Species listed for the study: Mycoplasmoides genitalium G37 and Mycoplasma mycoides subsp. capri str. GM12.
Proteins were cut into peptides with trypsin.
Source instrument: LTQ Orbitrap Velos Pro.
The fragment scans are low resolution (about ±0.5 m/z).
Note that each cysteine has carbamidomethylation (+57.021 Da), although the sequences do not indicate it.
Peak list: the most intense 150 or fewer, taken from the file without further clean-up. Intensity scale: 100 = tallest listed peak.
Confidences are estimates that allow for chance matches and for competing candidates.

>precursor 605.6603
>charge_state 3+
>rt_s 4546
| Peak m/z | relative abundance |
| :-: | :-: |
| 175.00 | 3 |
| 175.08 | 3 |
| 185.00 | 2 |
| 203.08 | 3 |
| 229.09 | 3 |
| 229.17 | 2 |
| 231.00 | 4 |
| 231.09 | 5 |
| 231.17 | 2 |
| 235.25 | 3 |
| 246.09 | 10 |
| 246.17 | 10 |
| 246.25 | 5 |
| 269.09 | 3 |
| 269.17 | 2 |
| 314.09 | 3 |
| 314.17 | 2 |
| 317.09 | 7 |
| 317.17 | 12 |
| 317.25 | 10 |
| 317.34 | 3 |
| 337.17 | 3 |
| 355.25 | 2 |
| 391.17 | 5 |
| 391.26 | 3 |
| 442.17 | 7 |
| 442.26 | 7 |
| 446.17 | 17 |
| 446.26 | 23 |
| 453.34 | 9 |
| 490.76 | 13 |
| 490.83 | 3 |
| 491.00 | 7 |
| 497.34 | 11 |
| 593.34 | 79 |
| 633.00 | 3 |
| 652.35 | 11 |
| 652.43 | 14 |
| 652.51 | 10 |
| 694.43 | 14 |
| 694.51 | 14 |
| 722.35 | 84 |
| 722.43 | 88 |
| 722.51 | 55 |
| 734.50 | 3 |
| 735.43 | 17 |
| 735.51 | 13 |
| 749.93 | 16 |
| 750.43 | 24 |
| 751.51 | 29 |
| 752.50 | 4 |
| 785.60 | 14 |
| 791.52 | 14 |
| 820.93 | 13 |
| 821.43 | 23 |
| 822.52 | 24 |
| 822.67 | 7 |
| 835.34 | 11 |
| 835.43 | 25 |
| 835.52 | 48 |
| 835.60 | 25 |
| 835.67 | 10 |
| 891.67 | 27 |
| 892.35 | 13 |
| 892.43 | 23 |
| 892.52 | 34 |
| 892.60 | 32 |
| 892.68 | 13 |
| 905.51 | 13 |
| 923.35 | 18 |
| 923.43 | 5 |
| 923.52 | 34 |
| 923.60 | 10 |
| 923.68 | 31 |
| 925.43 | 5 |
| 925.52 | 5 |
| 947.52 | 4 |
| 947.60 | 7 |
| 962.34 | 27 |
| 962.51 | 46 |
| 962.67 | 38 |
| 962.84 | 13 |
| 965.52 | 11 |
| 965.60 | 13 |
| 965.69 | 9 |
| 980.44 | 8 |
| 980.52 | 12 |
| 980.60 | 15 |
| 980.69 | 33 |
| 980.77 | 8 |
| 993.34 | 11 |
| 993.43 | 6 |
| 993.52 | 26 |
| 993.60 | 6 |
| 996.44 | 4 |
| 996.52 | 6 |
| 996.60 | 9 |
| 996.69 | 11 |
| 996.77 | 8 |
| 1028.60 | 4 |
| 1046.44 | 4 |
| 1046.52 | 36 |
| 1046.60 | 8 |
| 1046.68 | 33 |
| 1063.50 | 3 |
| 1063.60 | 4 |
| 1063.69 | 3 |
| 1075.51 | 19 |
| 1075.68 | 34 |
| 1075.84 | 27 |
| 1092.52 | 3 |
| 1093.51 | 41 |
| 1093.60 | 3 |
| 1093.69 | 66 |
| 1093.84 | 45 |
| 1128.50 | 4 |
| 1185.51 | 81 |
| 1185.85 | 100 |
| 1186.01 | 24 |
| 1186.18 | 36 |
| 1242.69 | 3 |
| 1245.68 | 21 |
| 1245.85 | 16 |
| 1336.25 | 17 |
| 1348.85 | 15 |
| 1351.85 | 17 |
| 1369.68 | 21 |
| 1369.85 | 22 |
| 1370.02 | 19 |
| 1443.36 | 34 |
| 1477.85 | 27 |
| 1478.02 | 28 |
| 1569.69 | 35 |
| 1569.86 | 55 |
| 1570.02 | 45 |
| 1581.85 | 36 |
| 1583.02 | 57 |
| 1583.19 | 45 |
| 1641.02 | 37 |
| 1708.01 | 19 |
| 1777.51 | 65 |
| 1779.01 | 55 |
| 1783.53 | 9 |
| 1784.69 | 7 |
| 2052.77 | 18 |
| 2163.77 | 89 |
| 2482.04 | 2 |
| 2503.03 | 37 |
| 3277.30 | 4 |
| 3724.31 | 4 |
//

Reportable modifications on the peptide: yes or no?
No, nothing to report.

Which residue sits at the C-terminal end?
Arginine, written R.

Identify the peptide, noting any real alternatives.
KPESPIVATGIEFEAAR (almost certain, 99%)

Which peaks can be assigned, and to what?
175.08 is y1 +R | 246.17 is y2 +A | 317.17 is y3 +A | 446.26 is y4 +E | 593.34 is y5 +F | 722.43 is y6 +E | 835.52 is y7 +I | 892.52 is y8 +G | 993.52 is y9 +T | 497.34 is y9++ | 355.25 is b3 +KPE | 442.26 is b4 +S | 652.43 is b6 +PI | 751.51 is b7 +V | 822.52 is b8 +A | 923.52 is b9 +T | 980.69 is b10 +G | 490.76 is b10++ | 1093.69 is b11 +I | 1369.85 is b13 +EF | 749.93 is b14++ +E | 1569.86 is b15 +A | 785.60 is b15++ | 1641.02 is b16 +A | 820.93 is b16++ | 229.09 is y2-NH3 | 1046.60 is y10-H2O | 337.17 is b3-H2O | 734.50 is b7-NH3 | 905.51 is b9-H2O | 453.34 is b9-H2O++ | 1075.68 is b11-H2O | 1351.85 is b13-H2O | 752.50 is b7 isotope

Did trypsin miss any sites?
No.

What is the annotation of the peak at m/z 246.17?
The annotation at m/z 246.17 is y2, which stands for the last 2 residues (AR), charge 1+.